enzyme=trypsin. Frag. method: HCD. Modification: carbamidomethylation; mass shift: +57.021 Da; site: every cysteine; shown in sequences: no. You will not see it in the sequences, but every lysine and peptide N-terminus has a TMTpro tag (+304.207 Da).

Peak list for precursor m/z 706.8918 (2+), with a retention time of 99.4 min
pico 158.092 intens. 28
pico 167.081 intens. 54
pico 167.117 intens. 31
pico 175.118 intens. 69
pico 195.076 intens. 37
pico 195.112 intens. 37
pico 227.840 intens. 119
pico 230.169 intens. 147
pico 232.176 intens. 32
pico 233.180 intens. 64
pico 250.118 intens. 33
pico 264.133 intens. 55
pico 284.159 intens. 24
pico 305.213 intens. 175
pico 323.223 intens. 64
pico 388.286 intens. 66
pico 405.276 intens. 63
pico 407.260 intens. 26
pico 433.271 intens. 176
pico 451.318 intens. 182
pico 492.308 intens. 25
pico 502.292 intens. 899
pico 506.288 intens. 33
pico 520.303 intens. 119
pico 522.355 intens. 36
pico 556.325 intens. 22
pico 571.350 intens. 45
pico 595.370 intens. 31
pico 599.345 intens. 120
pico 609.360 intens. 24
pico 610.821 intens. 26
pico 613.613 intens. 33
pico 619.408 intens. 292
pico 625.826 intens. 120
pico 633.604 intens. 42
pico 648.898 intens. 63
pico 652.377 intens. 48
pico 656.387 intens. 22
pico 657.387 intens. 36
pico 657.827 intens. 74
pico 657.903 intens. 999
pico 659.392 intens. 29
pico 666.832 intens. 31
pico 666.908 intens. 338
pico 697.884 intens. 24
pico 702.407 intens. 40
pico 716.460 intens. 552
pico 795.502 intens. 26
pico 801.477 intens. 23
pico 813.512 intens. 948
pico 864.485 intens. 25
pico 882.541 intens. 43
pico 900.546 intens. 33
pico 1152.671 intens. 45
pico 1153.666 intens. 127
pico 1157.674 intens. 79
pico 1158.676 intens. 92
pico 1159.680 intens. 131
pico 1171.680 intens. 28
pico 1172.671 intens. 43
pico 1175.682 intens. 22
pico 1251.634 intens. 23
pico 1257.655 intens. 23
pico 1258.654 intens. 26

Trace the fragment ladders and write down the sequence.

The precursor m/z of 706.8918 at charge 2+ translates to a neutral mass of 1411.769 Da.

y fragments, read from the C-terminus, starting with one water and one proton (19.018):
y1 451.318: +432.300 = K(+304.21)
y2 522.355: +71.037 = A
y3 619.408: +97.053 = P
y4 716.460: +97.052 = P
y5 813.512: +97.052 = P
Remainder from the last y ion to MH+: 599.26 = an unresolved gap

Combined: (599.26 Da)PPPAK. These steps give only the mass of each gap.

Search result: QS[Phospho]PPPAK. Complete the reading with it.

[TMTpro]-QS[Phospho] weighs 599.264, for the gap of 599.26.
The peptide's calculated mass is 1411.772 Da.

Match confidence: 99%
Fragment annotation: 451.32 y1; 522.36 y2; 619.41 y3; 716.46 y4; 813.51 y5; 407.26 y5++; 433.27 b1; 882.54 y6-H3PO4; 502.29 b2-H3PO4; 599.35 b3-H3PO4; 864.49 b6-H3PO4; 405.28 a1; 657.90 parent-H3PO4++; 697.88 parent-H2O++; 167.12 internal-PP-CO; 195.11 internal-PP; 305.21 whole tag